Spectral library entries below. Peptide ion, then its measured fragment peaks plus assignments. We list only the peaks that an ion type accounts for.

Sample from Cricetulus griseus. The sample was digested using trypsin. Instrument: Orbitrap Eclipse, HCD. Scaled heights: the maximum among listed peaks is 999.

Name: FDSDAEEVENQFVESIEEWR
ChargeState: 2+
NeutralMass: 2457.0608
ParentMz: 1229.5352
peaks:
  175.119: 412  # y1
  201.086: 106  # internal AE
  203.067: 106  # internal DS
  263.100: 113  # b2
  330.128: 147  # internal AEE
  361.197: 388  # y2
  389.127: 173  # internal DSDA
  447.151: 103  # b4-H2O
  465.162: 116  # b4
  490.238: 292  # y3
  536.201: 162  # b5
  619.281: 534  # y4
  665.236: 170  # b6
  732.361: 147  # y5
  776.268: 129  # b7-H2O
  794.282: 361  # b7
  819.395: 598  # y6
  875.341: 92  # b8-H2O
  893.346: 182  # b8
  948.439: 852  # y7
  1022.388: 152  # b9
  1047.500: 534  # y8
  1194.576: 825  # y9
  1247.449: 101  # b11-NH3
  1264.483: 107  # b11
  1322.633: 300  # y10
  1436.674: 645  # y11
  1547.702: 162  # y12-H2O
  1548.697: 236  # y12-NH3
  1565.730: 999  # y12
  1664.809: 471  # y13
  1793.830: 262  # y14
  1794.839: 396  # y14 13C
  1922.856: 216  # y15
ID confidence: almost certain